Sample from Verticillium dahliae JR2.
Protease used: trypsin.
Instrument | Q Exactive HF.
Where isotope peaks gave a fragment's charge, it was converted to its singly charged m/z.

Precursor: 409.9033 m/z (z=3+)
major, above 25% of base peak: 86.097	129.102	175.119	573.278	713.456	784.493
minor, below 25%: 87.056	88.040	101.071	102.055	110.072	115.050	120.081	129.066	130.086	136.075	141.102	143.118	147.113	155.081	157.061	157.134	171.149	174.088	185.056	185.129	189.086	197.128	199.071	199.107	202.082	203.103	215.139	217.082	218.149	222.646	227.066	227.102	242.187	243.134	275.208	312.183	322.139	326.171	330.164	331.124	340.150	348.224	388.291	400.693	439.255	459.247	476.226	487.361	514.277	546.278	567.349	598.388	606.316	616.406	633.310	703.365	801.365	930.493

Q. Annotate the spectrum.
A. Imm-L/I at 86.097, a1 at 87.056, Imm-E at 102.055, y1-H2O at 129.102, y1-NH3 at 130.086, y1 at 147.113, a2 at 174.088, b2-NH3 at 185.056, b2 at 202.082, y2 at 275.208, int PEV at 326.171, int SEL at 330.164, b3 at 331.124, y6-H2O^2 at 348.224, y3 at 388.291, int PEVL at 439.255, y4 at 487.361, int PEVLK at 567.349, y5-H2O at 598.388, y5 at 616.406, y6 at 713.456, y7 at 784.493

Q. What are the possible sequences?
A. NSELAPEVLKK
P(correct): 0.99

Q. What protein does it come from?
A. Citrate synthase (BJF96_g6289, A0A2J8DUW6), residues 388 to 398.

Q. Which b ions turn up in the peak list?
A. b2 and b3.

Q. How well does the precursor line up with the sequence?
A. With a calculated m/z of 409.9030, the error comes to +0.8 ppm.